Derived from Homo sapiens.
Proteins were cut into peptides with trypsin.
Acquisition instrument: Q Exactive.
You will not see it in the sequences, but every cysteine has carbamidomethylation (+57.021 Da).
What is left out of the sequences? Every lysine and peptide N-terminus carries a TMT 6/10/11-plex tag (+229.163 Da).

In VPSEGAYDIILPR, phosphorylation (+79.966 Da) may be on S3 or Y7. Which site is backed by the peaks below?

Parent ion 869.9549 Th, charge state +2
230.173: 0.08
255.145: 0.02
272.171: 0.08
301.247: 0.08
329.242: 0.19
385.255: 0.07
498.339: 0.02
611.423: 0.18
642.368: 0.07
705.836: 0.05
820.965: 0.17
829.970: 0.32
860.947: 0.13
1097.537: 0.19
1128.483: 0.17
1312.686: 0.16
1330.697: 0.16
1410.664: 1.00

b_4 at 642.368 and y_9 at 1097.537: consistent with Y7, not with S3. The peptide is VPSEGAY(ph)DIILPR; the site is Y7.

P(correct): 99%
Fragment annotation: 255.145 = y_2-17 | 272.171 = y_2 | 301.247 = a_1 | 329.242 = b_1 | 385.255 = y_3 | 498.339 = y_4 | 611.423 = y_5 | 642.368 = b_4 | 705.836 = y_12^2 | 820.965 = prec-98^2 | 860.947 = prec-18^2 | 1097.537 = y_9 | 1128.483 = b_8 | 1410.664 = y_12